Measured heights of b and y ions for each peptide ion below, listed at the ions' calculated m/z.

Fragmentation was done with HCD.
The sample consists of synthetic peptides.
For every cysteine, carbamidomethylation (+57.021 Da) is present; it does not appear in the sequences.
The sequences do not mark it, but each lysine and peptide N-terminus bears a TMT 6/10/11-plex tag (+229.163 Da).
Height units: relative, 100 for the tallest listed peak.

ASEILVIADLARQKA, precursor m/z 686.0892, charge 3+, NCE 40
458.301,100 <y_6^2>
743.450,69 <b_5>
630.366,57 <b_4>
517.282,48 <b_3>
842.518,42 <b_6>
301.207,24 <b_1>
575.371,20 <y_3>
1214.742,16 <y_9>
447.313,15 <y_2>
915.594,14 <y_6>
1101.658,13 <y_8>
1141.667,13 <b_9>
388.239,11 <b_2>
713.951,10 <y_11^2>
878.530,10 <y_14^2>
955.603,10 <b_7>
657.409,9 <y_10^2>
1313.810,9 <y_10>
1426.894,8 <y_11>
741.448,7 <b_12^2>
770.493,7 <y_12^2>
1030.621,7 <y_7>
607.875,6 <y_9^2>
515.814,5 <y_7^2>
401.758,4 <y_5^2>
802.510,4 <y_5>
551.333,3 <y_8^2>
835.014,3 <y_13^2>
1026.640,3 <b_8>
366.240,2 <y_4^2>
1254.751,2 <b_10>
731.473,1 <y_4>
805.477,1 <b_13^2>
1325.788,1 <b_11>
1539.978,1 <y_12>

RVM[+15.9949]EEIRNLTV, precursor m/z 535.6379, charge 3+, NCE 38
219.134,100 <y_2>
118.086,60 <y_1>
502.276,60 <b_6^2>
193.639,40 <b_1^2>
445.734,40 <b_5^2>
715.446,40 <y_6>
693.890,20 <b_9^2>

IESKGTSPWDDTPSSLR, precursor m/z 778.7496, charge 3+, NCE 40
660.367,100 <y_6>
175.119,79 <y_1>
559.329,45 <b_3>
775.394,42 <y_7>
780.427,39 <b_10^2>
343.254,37 <b_1>
472.297,31 <b_2>
581.348,24 <b_7^2>
837.941,19 <b_11^2>
1173.553,16 <y_10>
537.832,12 <b_6^2>
288.203,9 <y_2>
487.308,9 <b_5^2>
458.797,8 <b_4^2>
1080.565,8 <b_16^2>
375.235,5 <y_3>
888.460,5 <y_14^2>
1076.501,5 <y_9>
462.267,3 <y_4>
722.914,3 <b_9^2>